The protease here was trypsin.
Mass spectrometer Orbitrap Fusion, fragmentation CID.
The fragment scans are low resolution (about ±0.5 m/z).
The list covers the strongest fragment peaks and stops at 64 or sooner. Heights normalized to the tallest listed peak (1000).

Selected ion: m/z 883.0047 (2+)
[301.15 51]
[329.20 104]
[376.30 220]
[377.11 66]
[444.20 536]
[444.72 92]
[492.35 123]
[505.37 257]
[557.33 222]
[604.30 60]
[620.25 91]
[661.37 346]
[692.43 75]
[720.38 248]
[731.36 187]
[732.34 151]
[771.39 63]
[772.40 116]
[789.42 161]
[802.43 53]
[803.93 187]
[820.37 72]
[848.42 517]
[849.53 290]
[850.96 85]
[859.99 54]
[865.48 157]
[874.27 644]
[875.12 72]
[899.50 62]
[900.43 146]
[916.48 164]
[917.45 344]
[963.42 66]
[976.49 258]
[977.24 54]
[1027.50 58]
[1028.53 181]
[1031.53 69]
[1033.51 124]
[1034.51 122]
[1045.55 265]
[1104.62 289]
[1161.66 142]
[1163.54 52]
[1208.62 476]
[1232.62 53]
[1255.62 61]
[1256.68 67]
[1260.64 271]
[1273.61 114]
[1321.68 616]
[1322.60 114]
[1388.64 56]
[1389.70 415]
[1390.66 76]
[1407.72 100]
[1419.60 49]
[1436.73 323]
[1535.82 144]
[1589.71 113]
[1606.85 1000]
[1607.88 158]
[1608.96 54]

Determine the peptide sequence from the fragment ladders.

Precursor record: m/z 883.0047 | charge 2+ | neutral mass 1763.995 Da.

Beginning at water plus a proton (19.018), read the y ions from the C-terminus:
y1 376.30: +357.28 = K(+229.16)
y2 505.37: +129.07 = E
y3 604.30: +98.93 = V
y4 661.37: +57.07 = G
y5 789.42: +128.05 = Q
y6 917.45: +128.03 = Q
y7 1045.55: +128.10 = Q
y8 1208.62: +163.07 = Y
y9 1321.68: +113.06 = L/I
y10 1436.73: +115.05 = D
MH+ minus the last y ion: 328.27 = V with the terminal +229.16

b-ion ladder, read starting at the N-terminus, from a single proton (1.007):
b1 329.20: +328.19 = V with the terminal +229.16
b2 444.20: +115.00 = D
b3 557.33: +113.13 = L/I
b4 720.38: +163.05 = Y
b5 848.42: +128.04 = Q
b6 976.49: +128.07 = Q
b7 1104.62: +128.13 = Q
b8 1161.66: +57.04 = G
b9 1260.64: +98.98 = V
b10 1389.70: +129.06 = E
What is left from the last b ion to MH+ less water: 357.29 = K(+229.16)

The match is the peptide (tmt)-VDLYQQQGVEK(tmt). Its calculated mass is 1763.982 Da. Telling L from I takes more than these masses.

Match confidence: 0.99
Fragment matches:
ion	m/z
p-H2O++	874.27
y9	1321.68
b2	444.20
b5	848.42
y8	1208.62
b10	1389.70
y4	661.37
y6	917.45
y10	1436.73
b5 M+1	849.53
b7	1104.62
b9	1260.64
y7	1045.55
b6	976.49
y2	505.37
b4	720.38
b3	557.33
y1	376.30
y7-NH3	1028.53
y5	789.42
y6-NH3	900.43
b8	1161.66
y5-NH3	772.40
y9 M+1	1322.60
b1	329.20
b10 M+1	1390.66
a4	692.43
a5	820.37
y1 M+1	377.11
y5-H2O	771.39
y6-H2O	899.50
y3	604.30
y7-H2O	1027.50
a9	1232.62
a1	301.15
y10-NH3	1419.60